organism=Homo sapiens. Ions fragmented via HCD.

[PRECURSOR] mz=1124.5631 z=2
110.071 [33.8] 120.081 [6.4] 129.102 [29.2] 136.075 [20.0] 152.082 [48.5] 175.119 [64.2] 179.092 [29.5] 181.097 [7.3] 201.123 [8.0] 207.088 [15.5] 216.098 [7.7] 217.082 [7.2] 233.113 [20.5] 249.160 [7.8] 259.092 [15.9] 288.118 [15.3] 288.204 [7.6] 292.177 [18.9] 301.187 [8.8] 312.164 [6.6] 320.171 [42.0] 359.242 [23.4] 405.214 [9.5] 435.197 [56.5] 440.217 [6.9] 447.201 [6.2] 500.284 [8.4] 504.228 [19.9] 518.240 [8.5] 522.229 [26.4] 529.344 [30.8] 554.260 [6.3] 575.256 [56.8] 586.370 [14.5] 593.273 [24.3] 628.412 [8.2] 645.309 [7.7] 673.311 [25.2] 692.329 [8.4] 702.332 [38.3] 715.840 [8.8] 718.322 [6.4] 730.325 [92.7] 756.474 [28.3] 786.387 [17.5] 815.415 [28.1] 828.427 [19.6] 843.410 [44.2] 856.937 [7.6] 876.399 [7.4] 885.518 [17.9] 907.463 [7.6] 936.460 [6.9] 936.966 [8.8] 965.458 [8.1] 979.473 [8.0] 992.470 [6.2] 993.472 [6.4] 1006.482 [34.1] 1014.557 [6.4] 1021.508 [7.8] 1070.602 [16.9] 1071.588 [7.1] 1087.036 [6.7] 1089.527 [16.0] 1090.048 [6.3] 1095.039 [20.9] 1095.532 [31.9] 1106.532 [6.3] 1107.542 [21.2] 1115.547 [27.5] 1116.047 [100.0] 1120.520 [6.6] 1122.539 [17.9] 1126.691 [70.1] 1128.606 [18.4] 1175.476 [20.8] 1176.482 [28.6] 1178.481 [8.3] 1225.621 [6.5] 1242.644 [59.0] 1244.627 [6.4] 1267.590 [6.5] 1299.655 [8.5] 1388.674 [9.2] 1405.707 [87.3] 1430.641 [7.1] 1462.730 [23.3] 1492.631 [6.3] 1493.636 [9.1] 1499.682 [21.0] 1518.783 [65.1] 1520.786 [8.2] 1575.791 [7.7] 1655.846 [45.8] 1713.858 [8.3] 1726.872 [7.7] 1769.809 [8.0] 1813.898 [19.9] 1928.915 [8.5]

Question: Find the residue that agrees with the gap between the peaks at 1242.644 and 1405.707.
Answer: gap=163.063; residue=tyrosine (Y); residue mass=163.063

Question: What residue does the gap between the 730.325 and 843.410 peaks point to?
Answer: A residue mass of 113.084, that of leucine or isoleucine (L/I), matches the observed gap of 113.085.

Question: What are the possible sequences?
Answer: [Carbamyl]-HIDSAYLYNNEEQVGLAIR - 0.90

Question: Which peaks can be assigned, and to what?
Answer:
- Imm-H, 110.071
- Imm-Y, 136.075
- y1, 175.119
- y2, 288.204
- y3, 359.242
- internal YLY, 440.217
- y5, 529.344
- internal YLYN, 554.260
- y6, 628.412
- b6, 730.325
- y7, 756.474
- b7, 843.410
- y8, 885.518
- b8, 1006.482
- y9, 1014.557
- parent-H2O²⁺, 1115.547
- parent-NH3²⁺, 1116.047
- b9, 1120.520
- y10, 1128.606
- y11-NH3, 1225.621
- y11, 1242.644
- y12-NH3, 1388.674
- y12, 1405.707
- b12, 1492.631
- b12 M+1, 1493.636
- y13, 1518.783

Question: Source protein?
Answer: Aldo-keto reductase family 1 member C4 (AKR1C4, P17516), residues 48 to 66.

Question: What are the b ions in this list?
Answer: b6, b7, b8, b9 and b12.

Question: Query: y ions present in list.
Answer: y1, y2, y3, y5, y6, y7, y8, y9, y10, y11, y12 and y13.